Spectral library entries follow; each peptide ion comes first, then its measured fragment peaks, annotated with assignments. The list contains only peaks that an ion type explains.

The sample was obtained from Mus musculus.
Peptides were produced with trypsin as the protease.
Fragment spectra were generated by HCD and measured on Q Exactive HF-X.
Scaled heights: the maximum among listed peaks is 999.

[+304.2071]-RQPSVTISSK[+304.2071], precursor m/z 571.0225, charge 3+
231.164 159 b1(2+) | 305.218 312 whole tag | 387.236 176 b4(2+)
451.325 367 y1 | 461.320 152 b1 | 478.290 110 b6-18(2+)
487.296 536 b6(2+) | 538.357 347 y2 | 543.838 153 b7(2+)
587.354 204 b8(2+) | 625.390 999 y3 | 738.481 210 y4
756.442 168 b4-17 | 839.525 237 y5 | 844.542 208 a5
872.537 142 b5 | 973.586 228 b6 | 1058.676 284 a7
1086.671 171 b7 | 1122.671 114 y8
Match probability: 99%

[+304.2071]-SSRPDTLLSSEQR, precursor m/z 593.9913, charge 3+
112.088 222 R-17 immonium | 158.093 202 y1-17 | 175.119 786 y1
213.087 123 internal PD | 286.152 173 y2-17 | 303.178 999 y2
305.214 256 whole tag | 318.194 184 b3(2+) | 392.246 115 b1
424.234 760 b5(2+) | 531.300 103 b7(2+) | 587.842 138 b8(2+)
587.986 235 precursor-18(3+) | 606.285 271 y5 | 618.355 205 b3-17
694.862 89 y12(2+) | 719.369 302 y6 | 739.398 314 b11(2+)
832.452 179 y7 | 933.501 802 y8 | 1048.525 92 y9
1145.581 612 y10
Match probability: 99%